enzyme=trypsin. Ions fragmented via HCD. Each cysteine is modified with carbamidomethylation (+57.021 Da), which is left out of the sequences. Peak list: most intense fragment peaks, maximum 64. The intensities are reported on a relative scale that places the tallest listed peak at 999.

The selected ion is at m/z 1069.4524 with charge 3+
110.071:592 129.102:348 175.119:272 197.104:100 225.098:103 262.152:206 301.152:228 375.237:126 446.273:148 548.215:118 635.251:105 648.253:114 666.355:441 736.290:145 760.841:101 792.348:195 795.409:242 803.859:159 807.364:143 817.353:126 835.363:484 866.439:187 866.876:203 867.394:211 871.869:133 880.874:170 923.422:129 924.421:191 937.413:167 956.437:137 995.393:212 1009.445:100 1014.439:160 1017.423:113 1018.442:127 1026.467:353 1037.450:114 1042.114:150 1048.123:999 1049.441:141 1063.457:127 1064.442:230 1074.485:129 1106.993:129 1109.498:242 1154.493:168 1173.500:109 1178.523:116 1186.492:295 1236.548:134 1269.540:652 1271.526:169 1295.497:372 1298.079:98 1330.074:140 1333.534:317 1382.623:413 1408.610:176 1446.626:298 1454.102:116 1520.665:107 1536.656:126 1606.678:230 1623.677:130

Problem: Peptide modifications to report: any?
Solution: Yes. Modification(s): deamidation on N3 and oxidation on M19.

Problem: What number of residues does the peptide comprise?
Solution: The peptide has 28 residues.

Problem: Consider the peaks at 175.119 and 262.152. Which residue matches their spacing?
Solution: They sit 87.033 apart, and that matches serine (S) (residue mass 87.032).

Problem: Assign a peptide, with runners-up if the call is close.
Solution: KGN[Deamidated]CSSTVCGQDLQSHLCM[Oxidation]CAEGYALSR (0.95)

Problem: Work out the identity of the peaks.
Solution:
  175.12 y1 +R
  262.15 y2 +S
  375.24 y3 +L
  446.27 y4 +A
  666.36 y6 +GY
  795.41 y7 +E
  866.44 y8 +A
  1026.47 y9 +C
  1173.50 y10 +M[Oxidation]
  1333.53 y11 +C
  1446.63 y12 +L
  792.35 y13++ +H
  956.44 y16++ +LQS
  1186.49 y20++
  1330.07 y23++ +STV
  301.15 b3 +KGN[Deamidated]
  548.22 b5 +CS
  635.25 b6 +S
  736.29 b7 +T
  835.36 b8 +V
  995.39 b9 +C
  1295.50 b12 +GQD
  648.25 b12++
  1536.66 b14 +LQ
  1623.68 b15 +S
  880.87 b16++ +H
  937.41 b17++ +L
  1017.42 b18++ +C
  1009.45 y9-NH3
  1269.54 y11-CH4SO
  1382.62 y12-CH4SO
  1298.08 y23-CH4SO++
  817.35 b8-H2O
  871.87 b16-H2O++
  807.36 a8
  1048.12 precursor-CH4SO+++
  1063.46 precursor-H2O+++
  197.10 SH-CO internal
  225.10 SH internal
  110.07 imm(H)

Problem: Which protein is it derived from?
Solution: Pro-epidermal growth factor (EGF, P01133), residues 322 to 349.

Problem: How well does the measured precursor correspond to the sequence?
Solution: The m/z calculates to 1069.4525, so the error is 0.0 ppm.

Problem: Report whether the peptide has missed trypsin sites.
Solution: Missed after K1; count 1.

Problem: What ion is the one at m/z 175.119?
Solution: The signal at m/z 175.119 corresponds to y1, namely the last residue (R), charge 1+.